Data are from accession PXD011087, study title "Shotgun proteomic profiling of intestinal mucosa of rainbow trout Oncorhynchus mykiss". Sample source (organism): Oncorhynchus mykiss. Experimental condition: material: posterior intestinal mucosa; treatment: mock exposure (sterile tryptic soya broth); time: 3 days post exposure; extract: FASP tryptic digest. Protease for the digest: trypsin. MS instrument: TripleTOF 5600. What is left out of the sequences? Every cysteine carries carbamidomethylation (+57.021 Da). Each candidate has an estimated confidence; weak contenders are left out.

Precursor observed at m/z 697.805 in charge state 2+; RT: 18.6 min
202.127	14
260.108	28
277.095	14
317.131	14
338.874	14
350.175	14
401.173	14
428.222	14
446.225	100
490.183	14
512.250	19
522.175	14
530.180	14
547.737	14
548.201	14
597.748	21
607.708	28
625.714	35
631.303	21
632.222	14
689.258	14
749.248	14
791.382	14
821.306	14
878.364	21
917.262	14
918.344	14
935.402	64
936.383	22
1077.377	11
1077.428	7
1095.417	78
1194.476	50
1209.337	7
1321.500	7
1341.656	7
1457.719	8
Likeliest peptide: TVVCGSCGQPSDK (near certain, 99%)
PTMs: only the fixed ones
Chemical formula: C54H91N17O22S2
Monoisotopic mass: 1393.5966 Da
Share of listed intensity explained: 48%
Cleavages seen: 6 of 12
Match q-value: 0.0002
Peak identities: y4+ at 446.225 | y10+ at 1095.417 | y9+ at 935.402 | y11+ at 1194.476 | internal-VC at 260.108 | y11++ at 597.748 | y6+ at 631.303 | y8+ at 878.364